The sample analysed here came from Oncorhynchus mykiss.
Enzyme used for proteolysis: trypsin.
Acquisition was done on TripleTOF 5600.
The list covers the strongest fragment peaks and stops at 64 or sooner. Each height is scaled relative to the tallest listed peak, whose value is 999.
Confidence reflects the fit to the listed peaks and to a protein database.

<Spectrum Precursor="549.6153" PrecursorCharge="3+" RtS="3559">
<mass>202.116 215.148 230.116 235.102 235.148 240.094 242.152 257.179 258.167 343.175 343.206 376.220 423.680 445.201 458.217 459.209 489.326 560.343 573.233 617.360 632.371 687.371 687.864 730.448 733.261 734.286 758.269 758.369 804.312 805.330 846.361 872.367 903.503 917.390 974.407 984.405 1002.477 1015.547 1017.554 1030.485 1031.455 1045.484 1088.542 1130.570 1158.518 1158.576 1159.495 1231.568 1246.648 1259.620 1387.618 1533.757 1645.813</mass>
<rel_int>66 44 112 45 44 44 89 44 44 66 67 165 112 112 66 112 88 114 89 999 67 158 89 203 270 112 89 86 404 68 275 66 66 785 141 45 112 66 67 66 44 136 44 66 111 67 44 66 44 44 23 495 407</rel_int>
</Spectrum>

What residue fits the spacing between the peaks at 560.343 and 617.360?
Difference 57.017, in line with glycine (G) (residue mass 57.021).

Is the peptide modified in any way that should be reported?
Yes. To be listed: carbamidomethylation on C2.

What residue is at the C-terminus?
Lysine (K).

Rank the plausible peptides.
IC[+57.0215]DRWDALGALTQK
How sure: 99%

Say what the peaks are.
y6 at 617.360; b7 at 917.390; y13 at 1533.757; b6 at 846.361; y7 at 730.448; y3 at 376.220; y12²⁺ at 687.371; y5 at 560.343; TQ internal at 230.116; b6²⁺ at 423.680; b7²⁺ at 459.209; b10 at 1158.518; ALG internal at 242.152; y13-H2O²⁺ at 758.369; DRW internal at 458.217; b8 at 1030.485

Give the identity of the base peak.
The peak at m/z 617.360 belongs to y6, i.e. the last 6 residues (GALTQK), charge 1+.

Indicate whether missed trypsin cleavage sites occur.
The count is 1, after R4.